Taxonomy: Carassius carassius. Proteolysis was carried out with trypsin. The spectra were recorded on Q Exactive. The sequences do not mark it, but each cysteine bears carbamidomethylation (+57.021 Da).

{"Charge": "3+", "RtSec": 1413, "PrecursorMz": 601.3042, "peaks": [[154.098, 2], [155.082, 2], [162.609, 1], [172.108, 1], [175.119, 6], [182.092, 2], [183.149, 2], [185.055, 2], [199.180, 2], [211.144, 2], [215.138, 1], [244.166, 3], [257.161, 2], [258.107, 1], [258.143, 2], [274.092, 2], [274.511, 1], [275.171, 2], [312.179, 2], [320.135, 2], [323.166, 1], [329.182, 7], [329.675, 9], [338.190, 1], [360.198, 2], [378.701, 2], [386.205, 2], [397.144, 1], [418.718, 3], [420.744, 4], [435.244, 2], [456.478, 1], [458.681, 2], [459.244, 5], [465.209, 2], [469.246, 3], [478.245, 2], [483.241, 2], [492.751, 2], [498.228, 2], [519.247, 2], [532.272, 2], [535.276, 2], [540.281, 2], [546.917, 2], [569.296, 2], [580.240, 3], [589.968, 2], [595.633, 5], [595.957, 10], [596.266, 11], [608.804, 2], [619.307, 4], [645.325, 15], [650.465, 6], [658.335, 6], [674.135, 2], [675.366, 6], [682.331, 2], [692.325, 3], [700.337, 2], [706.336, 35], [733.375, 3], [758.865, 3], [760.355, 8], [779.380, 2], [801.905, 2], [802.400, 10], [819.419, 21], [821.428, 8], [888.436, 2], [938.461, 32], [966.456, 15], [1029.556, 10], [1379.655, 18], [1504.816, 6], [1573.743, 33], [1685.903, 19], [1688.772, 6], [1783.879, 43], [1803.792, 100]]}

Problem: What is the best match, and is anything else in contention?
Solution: QAHLRS[+79.9663]PLLSSEQQK (prob. 99%)

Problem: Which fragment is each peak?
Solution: 275.17 y2, 532.27 y4, 619.31 y5, 706.34 y6, 819.42 y7, 1029.56 y9, 733.38 y12^2, 801.91 y13^2, 700.34 b12^2, 257.16 y2-H2O, 258.14 y2-NH3, 386.21 y3-NH3, 802.40 y7-NH3, 1504.82 y13-H3PO4, 182.09 b2-H2O, 320.14 b3-NH3, 675.37 b6-H3PO4, 338.19 b6-H3PO4^2, 966.46 b8-NH3, 483.24 b8-H2O^2, 172.11 a2, 595.63 parent-NH3^3
Probably co-isolated: DDGHYRGDKDWFHR/3 at m/z 601.94, with 175.12 y1, 312.18 y2, 459.24 y3, 645.33 y4, 760.36 y5, 1379.66 y10, 1573.74 y12, 1688.77 y13